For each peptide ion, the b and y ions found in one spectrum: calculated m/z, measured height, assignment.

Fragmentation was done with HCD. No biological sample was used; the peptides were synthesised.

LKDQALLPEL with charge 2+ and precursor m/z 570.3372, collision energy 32
mass=132.102 height=13 id=y1+, mass=242.186 height=4 id=b2+, mass=261.145 height=8 id=y2+, mass=335.200 height=1 id=b6++, mass=357.213 height=5 id=b3+, mass=358.197 height=100 id=y3+, mass=471.281 height=13 id=y4+, mass=485.272 height=3 id=b4+,
mass=556.309 height=13 id=b5+, mass=669.393 height=34 id=b6+, mass=782.477 height=46 id=b7+, mass=879.530 height=1 id=b8+, mass=1008.572 height=6 id=b9+

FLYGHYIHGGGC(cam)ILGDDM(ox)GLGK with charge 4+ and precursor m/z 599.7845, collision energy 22
mass=204.134 height=4 id=y2+, mass=404.679 height=7 id=y8++, mass=454.873 height=4 id=b12+++, mass=461.221 height=10 id=y9++, mass=521.275 height=3 id=y5+, mass=636.302 height=10 id=y6+, mass=681.806 height=66 id=b12++, mass=712.659 height=4 id=y20+++,
mass=738.348 height=100 id=b13++, mass=751.329 height=10 id=y7+, mass=794.890 height=9 id=b14++, mass=808.351 height=78 id=y8+, mass=823.401 height=2 id=b15++, mass=880.914 height=1 id=b16++, mass=921.435 height=9 id=y9+, mass=938.428 height=1 id=b17++,
mass=1040.456 height=2 id=b19++

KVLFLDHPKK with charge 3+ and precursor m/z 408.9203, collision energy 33
mass=147.113 height=40 id=y1+, mass=186.634 height=8 id=y3++, mass=228.171 height=12 id=b2+, mass=255.163 height=40 id=y4++, mass=275.208 height=20 id=y2+, mass=312.677 height=4 id=y5++, mass=341.255 height=8 id=b3+, mass=369.219 height=12 id=y6++,
mass=372.261 height=100 id=y3+, mass=442.753 height=32 id=y7++, mass=488.323 height=12 id=b4+, mass=499.295 height=28 id=y8++, mass=509.319 height=24 id=y4+, mass=548.829 height=12 id=y9++, mass=624.346 height=28 id=y5+, mass=716.434 height=12 id=b6+,
mass=737.430 height=48 id=y6+, mass=884.499 height=12 id=y7+

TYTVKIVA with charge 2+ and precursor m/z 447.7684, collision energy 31
mass=189.123 height=45 id=y2+, mass=265.118 height=100 id=b2+, mass=297.168 height=4 id=b5++, mass=302.207 height=8 id=y3+, mass=366.166 height=29 id=b3+, mass=430.302 height=89 id=y4+, mass=465.234 height=16 id=b4+, mass=529.371 height=33 id=y5+,
mass=593.329 height=11 id=b5+, mass=630.419 height=82 id=y6+, mass=706.413 height=57 id=b6+, mass=793.482 height=4 id=y7+, mass=805.482 height=7 id=b7+

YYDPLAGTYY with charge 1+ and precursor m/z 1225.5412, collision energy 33
mass=182.081 height=2 id=y1+, mass=327.134 height=25 id=b2+, mass=345.145 height=37 id=y2+, mass=442.161 height=100 id=b3+, mass=446.192 height=2 id=y3+, mass=539.214 height=23 id=b4+, mass=574.251 height=5 id=y5+, mass=652.298 height=23 id=b5+,
mass=687.335 height=3 id=y6+, mass=723.335 height=39 id=b6+, mass=780.356 height=19 id=b7+, mass=784.388 height=34 id=y7+, mass=881.404 height=17 id=b8+, mass=899.415 height=2 id=y8+, mass=1044.467 height=3 id=b9+

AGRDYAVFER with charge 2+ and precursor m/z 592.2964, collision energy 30
mass=129.066 height=5 id=b2+, mass=175.119 height=100 id=y1+, mass=285.167 height=14 id=b3+, mass=304.162 height=4 id=y2+, mass=400.194 height=23 id=b4+, mass=451.230 height=17 id=y3+, mass=528.267 height=4 id=y8++, mass=550.298 height=17 id=y4+,
mass=556.778 height=3 id=y9++, mass=563.257 height=4 id=b5+, mass=621.336 height=26 id=y5+, mass=634.294 height=16 id=b6+, mass=733.363 height=43 id=b7+, mass=784.399 height=38 id=y6+, mass=880.431 height=25 id=b8+, mass=899.426 height=40 id=y7+,
mass=1009.474 height=62 id=b9+

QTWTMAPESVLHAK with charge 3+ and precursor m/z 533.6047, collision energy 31
mass=147.113 height=4 id=y1+, mass=218.150 height=8 id=y2+, mass=230.114 height=6 id=b2+, mass=327.700 height=3 id=y6++, mass=355.209 height=17 id=y3+, mass=416.193 height=2 id=b3+, mass=440.748 height=100 id=y8++, mass=468.293 height=17 id=y4+,
mass=476.267 height=14 id=y9++, mass=517.241 height=9 id=b4+, mass=541.787 height=2 id=y10++, mass=567.361 height=8 id=y5+, mass=592.311 height=3 id=y11++, mass=648.281 height=4 id=b5+, mass=654.393 height=41 id=y6+, mass=719.318 height=5 id=b6+,
mass=783.436 height=22 id=y7+, mass=880.489 height=50 id=y8+, mass=951.526 height=10 id=y9+, mass=1082.566 height=3 id=y10+, mass=1183.614 height=2 id=y11+

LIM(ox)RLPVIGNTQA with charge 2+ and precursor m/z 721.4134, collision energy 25
mass=218.114 height=36 id=y2+, mass=319.161 height=18 id=y3+, mass=433.204 height=18 id=y4+, mass=476.804 height=9 id=b8++, mass=490.226 height=36 id=y5+, mass=530.312 height=18 id=b4+, mass=603.310 height=36 id=y6+, mass=612.860 height=45 id=b11++,
mass=643.396 height=64 id=b5+, mass=664.871 height=9 id=y12++, mass=676.890 height=45 id=b12++, mass=799.431 height=36 id=y8+, mass=839.517 height=55 id=b7+, mass=952.601 height=100 id=b8+, mass=1009.623 height=27 id=b9+, mass=1068.616 height=18 id=y10+,
mass=1123.666 height=18 id=b10+, mass=1224.713 height=18 id=b11+

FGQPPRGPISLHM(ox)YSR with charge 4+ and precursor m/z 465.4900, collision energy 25
mass=205.097 height=10 id=b2+, mass=333.156 height=9 id=b3+, mass=355.158 height=6 id=y5++, mass=411.700 height=1 id=y6++, mass=425.214 height=4 id=y3+, mass=429.903 height=1 id=b12+++, mass=455.216 height=2 id=y7++, mass=477.250 height=4 id=y12+++,
mass=509.601 height=100 id=y13+++, mass=519.280 height=2 id=b10++, mass=552.288 height=9 id=y14+++, mass=571.295 height=80 id=y15+++, mass=588.795 height=1 id=y10++, mass=709.309 height=3 id=y5+, mass=715.372 height=2 id=y12++, mass=763.898 height=17 id=y13++

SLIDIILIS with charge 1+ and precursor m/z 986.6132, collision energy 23
mass=219.134 height=2 id=y2+, mass=314.207 height=6 id=b3+, mass=332.218 height=2 id=y3+, mass=429.234 height=9 id=b4+, mass=445.302 height=3 id=y4+, mass=542.318 height=38 id=b5+, mass=655.403 height=100 id=b6+, mass=673.413 height=4 id=y6+,
mass=768.487 height=82 id=b7+, mass=786.497 height=3 id=y7+

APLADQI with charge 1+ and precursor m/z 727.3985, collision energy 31
mass=169.097 height=52 id=b2+, mass=260.160 height=15 id=y2+, mass=282.181 height=100 id=b3+, mass=353.218 height=58 id=b4+, mass=375.187 height=7 id=y3+, mass=446.225 height=8 id=y4+, mass=468.245 height=63 id=b5+, mass=596.304 height=35 id=b6+,
mass=656.361 height=32 id=y6+

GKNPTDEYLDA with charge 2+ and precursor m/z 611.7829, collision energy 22
mass=186.124 height=31 id=b2+, mass=205.082 height=100 id=y2+, mass=300.167 height=16 id=b3+, mass=318.166 height=17 id=y3+, mass=397.219 height=1 id=b4+, mass=453.204 height=10 id=b8++, mass=481.229 height=10 id=y4+, mass=498.267 height=12 id=b5+,
mass=509.746 height=22 id=b9++, mass=567.259 height=69 id=b10++, mass=610.272 height=4 id=y5+, mass=613.294 height=12 id=b6+, mass=725.299 height=5 id=y6+, mass=742.337 height=15 id=b7+, mass=905.400 height=35 id=b8+, mass=923.399 height=12 id=y8+,
mass=1018.484 height=61 id=b9+, mass=1037.442 height=6 id=y9+, mass=1133.511 height=6 id=b10+

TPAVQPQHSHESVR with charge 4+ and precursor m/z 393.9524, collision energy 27
mass=175.119 height=11 id=y1+, mass=199.108 height=7 id=b2+, mass=270.145 height=8 id=b3+, mass=274.187 height=2 id=y2+, mass=284.475 height=4 id=y7+++, mass=314.164 height=4 id=y5++, mass=357.680 height=13 id=y6++, mass=359.513 height=21 id=y9+++,
mass=361.219 height=17 id=y3+, mass=402.199 height=2 id=y10+++, mass=426.210 height=40 id=y7++, mass=435.222 height=3 id=y11+++, mass=458.901 height=8 id=y12+++, mass=490.262 height=20 id=y4+, mass=491.252 height=27 id=y13+++, mass=497.272 height=6 id=b5+,
mass=538.765 height=100 id=y9++, mass=602.794 height=5 id=y10++, mass=627.321 height=12 id=y5+, mass=652.329 height=8 id=y11++, mass=687.847 height=11 id=y12++, mass=714.353 height=16 id=y6+, mass=851.412 height=12 id=y7+, mass=979.470 height=1 id=y8+,
mass=1076.523 height=7 id=y9+

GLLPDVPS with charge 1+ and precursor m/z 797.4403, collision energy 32
mass=171.113 height=12 id=b2+, mass=203.103 height=100 id=y2+, mass=284.197 height=27 id=b3+, mass=302.171 height=22 id=y3+, mass=496.277 height=4 id=b5+, mass=514.251 height=49 id=y5+, mass=595.345 height=33 id=b6+, mass=627.335 height=7 id=y6+